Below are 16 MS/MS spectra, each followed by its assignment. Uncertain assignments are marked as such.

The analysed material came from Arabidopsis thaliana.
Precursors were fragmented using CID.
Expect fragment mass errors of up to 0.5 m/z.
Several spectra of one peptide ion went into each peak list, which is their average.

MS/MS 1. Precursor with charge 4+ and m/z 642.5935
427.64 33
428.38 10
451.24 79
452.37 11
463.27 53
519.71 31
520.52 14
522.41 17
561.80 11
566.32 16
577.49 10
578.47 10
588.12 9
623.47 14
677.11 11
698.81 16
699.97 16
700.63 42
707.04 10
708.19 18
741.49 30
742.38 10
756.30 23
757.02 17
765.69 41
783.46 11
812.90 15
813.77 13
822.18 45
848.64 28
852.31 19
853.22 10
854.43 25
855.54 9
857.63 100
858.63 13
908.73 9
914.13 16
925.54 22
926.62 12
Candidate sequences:
- [iTRAQ8plex]-LC[Carbamidomethyl]YIALDYEQELETAK[iTRAQ8plex] (0.99)
Mods: an iTRAQ 8-plex tag on the N-terminus, carbamidomethylation on C2 and an iTRAQ 8-plex tag on K16
Chemical formula: C101[13C]14H183N25[15N]2O36S
Fragment ions: 451.24 [y1], 522.41 [y2], 623.47 [y3], 708.19 [y9²⁺], 765.69 [y10²⁺], 822.18 [y11²⁺], 857.63 [y12²⁺], 914.13 [y13²⁺], 741.49 [b3], 854.43 [b4], 925.54 [b5], 908.73 [b12²⁺], 452.37 [y1 iso1], 742.38 [b3 iso1], 855.54 [b4 iso1], 926.62 [b5 iso1]

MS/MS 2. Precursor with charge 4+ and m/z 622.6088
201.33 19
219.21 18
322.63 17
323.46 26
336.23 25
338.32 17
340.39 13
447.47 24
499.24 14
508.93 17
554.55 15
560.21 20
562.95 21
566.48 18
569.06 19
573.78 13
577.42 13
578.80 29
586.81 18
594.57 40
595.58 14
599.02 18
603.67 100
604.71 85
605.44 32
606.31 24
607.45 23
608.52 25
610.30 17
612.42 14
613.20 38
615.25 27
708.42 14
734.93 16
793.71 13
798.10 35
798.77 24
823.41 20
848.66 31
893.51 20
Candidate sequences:
- [iTRAQ8plex]-VAGFITPVPGGVGPMTVAMLLR (0.60)
Fragment ions: 201.33 [y3²⁺], 603.67 [y5], 594.57 [y11²⁺], 798.10 [y16²⁺], 848.66 [y17²⁺], 447.47 [a2 or b6²⁺], 893.51 [b6 or b16²⁺]

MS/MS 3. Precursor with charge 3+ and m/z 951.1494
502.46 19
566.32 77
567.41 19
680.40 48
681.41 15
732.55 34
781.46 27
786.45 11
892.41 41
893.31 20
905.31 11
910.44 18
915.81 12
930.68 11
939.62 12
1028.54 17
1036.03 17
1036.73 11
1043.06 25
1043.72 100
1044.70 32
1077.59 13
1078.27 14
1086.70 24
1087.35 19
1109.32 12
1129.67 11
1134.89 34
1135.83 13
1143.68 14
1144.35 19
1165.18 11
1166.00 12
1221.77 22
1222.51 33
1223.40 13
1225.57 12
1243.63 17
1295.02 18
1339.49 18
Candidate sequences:
- [iTRAQ8plex]-QADLPTIPSTLEEELETNPFM[Oxidation]R (0.90)
Mods: an iTRAQ 8-plex tag on the N-terminus and oxidation on M21
Chemical formula: C117[13C]7H199N30[15N]O43S
Fragment ions: 566.32 [y4], 680.40 [y5], 781.46 [y6], 910.44 [y7], 905.31 [y15²⁺], 732.55 [b4], 930.68 [b6], 1043.72 [b7], 1036.03 [b16²⁺], 1086.70 [b17²⁺], 1143.68 [b18²⁺], 1339.49 [b21²⁺], 1077.59 [b17-H2O²⁺], 1134.89 [b18-H2O²⁺], 567.41 [y4 iso1], 681.41 [y5 iso1], 1044.70 [b7 iso1]

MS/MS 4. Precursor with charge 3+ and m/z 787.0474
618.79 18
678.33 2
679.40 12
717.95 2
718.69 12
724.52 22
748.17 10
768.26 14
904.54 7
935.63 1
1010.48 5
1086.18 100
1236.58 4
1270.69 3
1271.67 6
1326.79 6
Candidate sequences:
- [iTRAQ8plex]-ISMDEQDLLNGAGETYEVA (0.60)
Fragment ions: 768.26 [y7], 1010.48 [y10], 1086.18 [b17²⁺], 618.79 [b8²⁺ or y12²⁺]

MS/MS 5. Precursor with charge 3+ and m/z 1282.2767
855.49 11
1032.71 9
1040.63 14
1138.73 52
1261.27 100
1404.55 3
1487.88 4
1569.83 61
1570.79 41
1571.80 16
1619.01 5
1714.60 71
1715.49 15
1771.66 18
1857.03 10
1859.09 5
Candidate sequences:
- [iTRAQ8plex]-DPTQQTAIDNFM[Oxidation]VHELDGTQNEWGWC[Carbamidomethyl]K[iTRAQ8plex] (0.55)
Fragment ions: 1040.63 [y5], 1569.83 [y10], 1032.71 [y14²⁺], 1138.73 [b17²⁺], 1570.79 [y10 iso1]

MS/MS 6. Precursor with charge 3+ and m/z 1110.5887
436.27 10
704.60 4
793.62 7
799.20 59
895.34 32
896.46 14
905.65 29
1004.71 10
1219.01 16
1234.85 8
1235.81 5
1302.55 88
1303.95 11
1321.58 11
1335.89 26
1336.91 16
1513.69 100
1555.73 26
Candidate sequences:
- [iTRAQ8plex]-MC[Carbamidomethyl]MPAPTVEQFVEAVTETVLANK[iTRAQ8plex]R (0.90)
Mods: an iTRAQ 8-plex tag on the N-terminus, carbamidomethylation on C2 and an iTRAQ 8-plex tag on K23
Chemical formula: C131[13C]14H241N37[15N]2O43S3
Fragment ions: 905.65 [y5], 1004.71 [y6], 1234.85 [y8], 1335.89 [y9], 1302.55 [y21²⁺], 436.27 [b1], 895.34 [b5], 1321.58 [b9], 799.20 [b11²⁺], 704.60 [y3-NH3], 896.46 [b5 iso1], 1235.81 [y8 iso1], 1336.91 [y9 iso1]

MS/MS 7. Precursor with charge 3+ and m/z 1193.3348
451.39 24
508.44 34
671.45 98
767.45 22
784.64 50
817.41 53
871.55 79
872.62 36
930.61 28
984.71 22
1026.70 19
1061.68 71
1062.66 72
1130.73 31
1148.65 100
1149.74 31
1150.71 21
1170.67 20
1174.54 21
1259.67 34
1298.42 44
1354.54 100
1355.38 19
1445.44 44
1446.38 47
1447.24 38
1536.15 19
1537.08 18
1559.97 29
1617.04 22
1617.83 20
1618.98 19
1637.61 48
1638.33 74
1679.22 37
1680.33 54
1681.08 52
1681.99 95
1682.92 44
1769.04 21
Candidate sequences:
- [iTRAQ8plex]-VAGDGILMSPPLIISPEEIDELISIYGK[iTRAQ8plex] (0.90)
Mods: an iTRAQ 8-plex tag on the N-terminus and an iTRAQ 8-plex tag on K28
Chemical formula: C149[13C]14H269N35[15N]2O49S
Fragment ions: 451.39 [y1], 508.44 [y2], 671.45 [y3], 784.64 [y4], 871.55 [y5], 984.71 [y6], 1259.67 [y20²⁺], 817.41 [b6], 930.61 [b7], 1061.68 [b8], 1148.65 [b9], 1681.99 [b14], 1769.04 [b15], 1354.54 [b23²⁺], 1536.15 [b26²⁺], 767.45 [y4-NH3], 1445.44 [b25-H2O²⁺], 872.62 [y5 iso1], 1149.74 [b9 iso1], 1682.92 [b14 iso1]

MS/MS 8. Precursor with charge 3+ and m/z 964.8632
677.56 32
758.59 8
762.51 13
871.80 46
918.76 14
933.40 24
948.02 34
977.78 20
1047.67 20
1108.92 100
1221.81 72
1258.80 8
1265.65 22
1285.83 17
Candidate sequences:
- [iTRAQ8plex]-IITHPNFN[Deamidated]GNTLDNDIMLIK[iTRAQ8plex] (0.40)
- [iTRAQ8plex]-IITHPNFNGN[Deamidated]TLDNDIMLIK[iTRAQ8plex] (0.10)
- [iTRAQ8plex]-IITHPN[Deamidated]FNGNTLDNDIMLIK[iTRAQ8plex] (0.10)
The site of the modification is ambiguous.
Fragment ions, assuming the first: 677.56 [y3], 1265.65 [y8], 871.80 [b13²⁺], 1108.92 [b17²⁺], 1221.81 [b19²⁺], 948.02 [y14-H2O²⁺], 977.78 [b15-H2O²⁺]

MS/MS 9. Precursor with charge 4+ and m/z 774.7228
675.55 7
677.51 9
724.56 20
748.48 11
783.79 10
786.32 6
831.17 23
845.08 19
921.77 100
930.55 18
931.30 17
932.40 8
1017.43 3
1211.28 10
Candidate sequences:
- [iTRAQ8plex]-NHGVILIPEGLIVSIPEVYALLK[iTRAQ8plex] (0.60)
Fragment ions: 677.51 [y3], 748.48 [y4], 675.55 [y9²⁺], 724.56 [b11²⁺], 930.55 [b15²⁺], 921.77 [b15-H2O²⁺]

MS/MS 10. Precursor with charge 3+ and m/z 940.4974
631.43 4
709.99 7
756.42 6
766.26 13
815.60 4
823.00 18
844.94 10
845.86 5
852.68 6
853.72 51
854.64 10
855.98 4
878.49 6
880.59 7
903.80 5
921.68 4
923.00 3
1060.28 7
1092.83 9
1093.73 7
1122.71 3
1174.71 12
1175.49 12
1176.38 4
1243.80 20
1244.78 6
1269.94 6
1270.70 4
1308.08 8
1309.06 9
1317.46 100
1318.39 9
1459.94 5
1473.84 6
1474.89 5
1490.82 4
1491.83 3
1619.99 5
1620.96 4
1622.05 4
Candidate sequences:
- [iTRAQ8plex]-QVVALC[Carbamidomethyl]QAPFLLDDPNVGMLFPA (0.60)
Fragment ions: 1060.28 [y10], 1175.49 [y11], 631.43 [b3], 815.60 [b5], 1174.71 [b8], 766.26 [b11²⁺], 823.00 [b12²⁺], 880.59 [b13²⁺], 1092.83 [b17²⁺], 1243.80 [b20²⁺], 1317.46 [b21²⁺], 1308.08 [b21-H2O²⁺], 1176.38 [y11 iso1]

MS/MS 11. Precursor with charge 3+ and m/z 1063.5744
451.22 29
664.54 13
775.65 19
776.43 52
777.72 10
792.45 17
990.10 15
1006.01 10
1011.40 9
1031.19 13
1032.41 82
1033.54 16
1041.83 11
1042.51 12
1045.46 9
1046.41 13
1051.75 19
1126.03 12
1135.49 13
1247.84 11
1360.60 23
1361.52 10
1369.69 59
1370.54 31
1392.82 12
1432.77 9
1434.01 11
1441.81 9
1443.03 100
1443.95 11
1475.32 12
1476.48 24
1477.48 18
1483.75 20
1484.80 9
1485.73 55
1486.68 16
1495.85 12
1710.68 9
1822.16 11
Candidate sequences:
- [iTRAQ8plex]-VSGEVPW[Oxidation]FGIEQEYTLLQQNVK[iTRAQ8plex] (0.90)
Mods: an iTRAQ 8-plex tag on the N-terminus, oxidation on W7 and an iTRAQ 8-plex tag on K22
Chemical formula: C132[13C]14H226N34[15N]2O43
Fragment ions: 451.22 [y1], 664.54 [y3], 792.45 [y4], 1247.84 [y8], 776.43 [b5], 1135.49 [b17²⁺], 1369.69 [b21²⁺], 1126.03 [b17-H2O²⁺], 1360.60 [b21-H2O²⁺], 1392.82 [b10 or y9-H2O]

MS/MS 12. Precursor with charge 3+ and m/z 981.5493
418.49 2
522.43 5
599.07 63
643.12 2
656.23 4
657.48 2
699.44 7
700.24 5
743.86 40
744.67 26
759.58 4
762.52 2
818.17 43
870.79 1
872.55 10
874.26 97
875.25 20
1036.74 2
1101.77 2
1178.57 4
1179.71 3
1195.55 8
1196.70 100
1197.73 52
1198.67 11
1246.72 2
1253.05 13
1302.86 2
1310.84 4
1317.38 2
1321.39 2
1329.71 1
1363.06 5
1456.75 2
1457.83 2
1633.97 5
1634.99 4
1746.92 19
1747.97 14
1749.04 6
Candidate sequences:
- [iTRAQ8plex]-IEVLLGGGDGSLAFIPN[Deamidated]DFSIAK[iTRAQ8plex] (0.90)
Mods: an iTRAQ 8-plex tag on the N-terminus, deamidation on N17 and an iTRAQ 8-plex tag on K23
Chemical formula: C121[13C]14H216N30[15N]2O40
Fragment ions: 522.43 [y2], 1196.70 [y8], 599.07 [y8²⁺], 1456.75 [y10], 418.49 [b1], 759.58 [b4], 872.55 [b5], 1302.86 [b11], 743.86 [b13²⁺], 1633.97 [b14], 1746.92 [b15], 874.26 [b15²⁺], 1178.57 [y8-H2O], 643.12 [b11-H2O²⁺], 699.44 [b12-H2O²⁺], 1197.73 [y8 iso1], 1457.83 [y10 iso1], 1634.99 [b14 iso1], 1747.97 [b15 iso1]

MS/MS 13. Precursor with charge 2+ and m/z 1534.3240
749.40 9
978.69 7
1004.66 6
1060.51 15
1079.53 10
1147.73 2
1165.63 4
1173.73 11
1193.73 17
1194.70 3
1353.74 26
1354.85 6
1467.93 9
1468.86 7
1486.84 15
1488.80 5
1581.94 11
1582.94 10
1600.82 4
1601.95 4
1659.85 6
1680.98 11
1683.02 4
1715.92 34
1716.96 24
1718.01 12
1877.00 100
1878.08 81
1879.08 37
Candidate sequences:
- [iTRAQ8plex]-EAQDTATGIPVVNDSTWDSLVLK[iTRAQ8plex] (0.90)
Mods: an iTRAQ 8-plex tag on the N-terminus and an iTRAQ 8-plex tag on K23
Chemical formula: C121[13C]14H219N33[15N]2O45
Fragment ions: 978.69 [y6], 1467.93 [y10], 1581.94 [y11], 1680.98 [y12], 1877.00 [y14], 1486.84 [b12], 1600.82 [b13], 1715.92 [b14], 1147.73 [y7-NH3], 1004.66 [b7-NH3], 1060.51 [b8-H2O], 1173.73 [b9-H2O], 1601.95 [b13 iso1], 1716.96 [b14 iso1], 1878.08 [y14 iso1]

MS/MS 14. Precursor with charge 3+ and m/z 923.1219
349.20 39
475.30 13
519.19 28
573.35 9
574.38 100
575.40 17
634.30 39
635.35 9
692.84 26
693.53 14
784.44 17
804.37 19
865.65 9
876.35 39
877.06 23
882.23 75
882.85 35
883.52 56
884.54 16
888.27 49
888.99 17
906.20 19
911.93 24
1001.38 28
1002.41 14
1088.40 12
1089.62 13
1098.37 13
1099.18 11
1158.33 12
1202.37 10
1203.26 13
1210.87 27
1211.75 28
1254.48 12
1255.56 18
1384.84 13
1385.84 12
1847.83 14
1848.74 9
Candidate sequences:
- [iTRAQ8plex]-GLVPLVGSN[Deamidated]NESW[Oxidation]C[Carbamidomethyl]Q[Deamidated]GLDGLSSR (0.45)
- [iTRAQ8plex]-GLVPLVGSNN[Deamidated]ESW[Oxidation]C[Carbamidomethyl]Q[Deamidated]GLDGLSSR (0.40)
- [iTRAQ8plex]-GLVPLVGSN[Deamidated]N[Deamidated]ESW[Oxidation]C[Carbamidomethyl]QGLDGLSSR (0.05)
The site of the modification is ambiguous.
Fragment ions, assuming the first: 349.20 [y3], 519.19 [y5], 634.30 [y6], 804.37 [y8], 475.30 [b2], 574.38 [b3], 784.44 [b5], 883.52 [b6], 693.53 [b11²⁺], 1088.40 [y20-H2O²⁺], 575.40 [b3 iso1], 635.35 [y6 iso1], 884.54 [b6 iso1]

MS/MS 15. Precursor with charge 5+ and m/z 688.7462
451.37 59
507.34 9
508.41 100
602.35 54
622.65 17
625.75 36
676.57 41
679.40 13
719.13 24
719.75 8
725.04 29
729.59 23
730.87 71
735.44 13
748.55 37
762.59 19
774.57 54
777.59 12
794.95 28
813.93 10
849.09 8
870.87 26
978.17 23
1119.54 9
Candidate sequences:
- [iTRAQ8plex]-AILGDGC[Carbamidomethyl]QMEGISNEAC[Carbamidomethyl]SLAGHWGLGK[iTRAQ8plex] (0.90)
Mods: an iTRAQ 8-plex tag on the N-terminus, carbamidomethylation on C7, carbamidomethylation on C17 and an iTRAQ 8-plex tag on K27
Chemical formula: C132[13C]14H235N41[15N]2O46S3
Fragment ions: 451.37 [y1], 508.41 [y2], 730.87 [y18³⁺], 870.87 [y21³⁺], 774.57 [b5], 1119.54 [b8], 719.13 [b11²⁺], 602.35 [b3 or y14³⁺]

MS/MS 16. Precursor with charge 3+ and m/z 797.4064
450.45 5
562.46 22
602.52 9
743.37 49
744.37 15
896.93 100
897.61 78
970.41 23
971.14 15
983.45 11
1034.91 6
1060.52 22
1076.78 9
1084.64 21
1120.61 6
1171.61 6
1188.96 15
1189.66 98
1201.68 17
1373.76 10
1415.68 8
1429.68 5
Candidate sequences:
- [iTRAQ8plex]-EGPPVFEQ[Deamidated]PEMTYEK[iTRAQ8plex] (0.90)
Mods: an iTRAQ 8-plex tag on the N-terminus, deamidation on Q8 and an iTRAQ 8-plex tag on K15
Chemical formula: C94[13C]14H164N22[15N]2O34S
Fragment ions: 743.37 [y3], 1201.68 [y7], 1060.52 [b7], 1189.66 [b8], 1415.68 [b10], 562.46 [y2-H2O], 1171.61 [b8-H2O], 896.93 [b13-H2O²⁺], 744.37 [y3 iso1]